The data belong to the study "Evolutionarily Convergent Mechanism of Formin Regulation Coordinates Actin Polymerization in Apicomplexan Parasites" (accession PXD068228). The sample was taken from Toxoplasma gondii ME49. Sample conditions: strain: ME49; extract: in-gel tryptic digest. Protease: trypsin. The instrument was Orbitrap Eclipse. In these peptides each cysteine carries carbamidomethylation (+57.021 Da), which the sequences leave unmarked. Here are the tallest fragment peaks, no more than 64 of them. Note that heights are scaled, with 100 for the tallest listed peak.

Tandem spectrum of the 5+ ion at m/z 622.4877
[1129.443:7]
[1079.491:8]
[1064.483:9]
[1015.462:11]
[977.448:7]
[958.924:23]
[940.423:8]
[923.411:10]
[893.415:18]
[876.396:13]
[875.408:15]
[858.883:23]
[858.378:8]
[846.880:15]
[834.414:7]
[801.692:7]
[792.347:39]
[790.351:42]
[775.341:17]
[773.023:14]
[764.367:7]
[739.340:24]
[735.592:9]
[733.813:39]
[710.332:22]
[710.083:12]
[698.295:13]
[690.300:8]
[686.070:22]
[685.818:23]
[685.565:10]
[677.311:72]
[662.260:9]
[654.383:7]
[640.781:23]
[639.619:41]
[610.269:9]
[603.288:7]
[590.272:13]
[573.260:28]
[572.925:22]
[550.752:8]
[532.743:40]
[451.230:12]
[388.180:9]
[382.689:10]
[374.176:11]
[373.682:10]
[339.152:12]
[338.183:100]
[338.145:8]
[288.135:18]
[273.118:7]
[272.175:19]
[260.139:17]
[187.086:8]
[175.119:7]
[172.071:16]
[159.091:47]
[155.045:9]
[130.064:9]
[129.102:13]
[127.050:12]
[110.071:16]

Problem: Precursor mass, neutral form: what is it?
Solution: Subtract 1.00728 from the m/z and multiply the result by 5: 3107.402 Da.

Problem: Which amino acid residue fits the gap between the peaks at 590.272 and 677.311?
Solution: Peak-to-peak difference 87.039; matches serine (S), residue mass 87.032.

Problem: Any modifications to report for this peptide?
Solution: Nope.

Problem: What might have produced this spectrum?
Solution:
- GNTPHDGITWIAEHLADTDSGKDSHDYR: very high

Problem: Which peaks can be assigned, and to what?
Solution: 110.07: imm(H) | 155.05: b2-NH3 | 159.09: imm(W) | 172.07: b2 | 175.12: y1 | 260.14: int TW-CO | 273.12: b3 | 288.14: int TW | 338.15: int AEH | 338.18: y2 | 339.15: y5 2+ | 451.23: int IAEH | 532.74: y9 2+ | 572.93: y15 3+ | 573.26: y15 3+ isotope | 590.27: y4 | 639.62: y17 3+ | 640.78: y11 2+ | 662.26: b7-NH3 | 677.31: y5 | 698.30: y12 2+ | 733.81: y13 2+ | 739.34: y19 3+ | 775.34: b8-NH3 | 790.35: y14 2+ | 858.88: y15 2+ | 875.41: b9-H2O | 876.40: b9-NH3 | 893.42: b9 | 923.41: y16 2+ | 958.92: y17 2+ | 977.45: y8 | 1015.46: y18 2+ | 1064.48: y9 | 1079.49: b10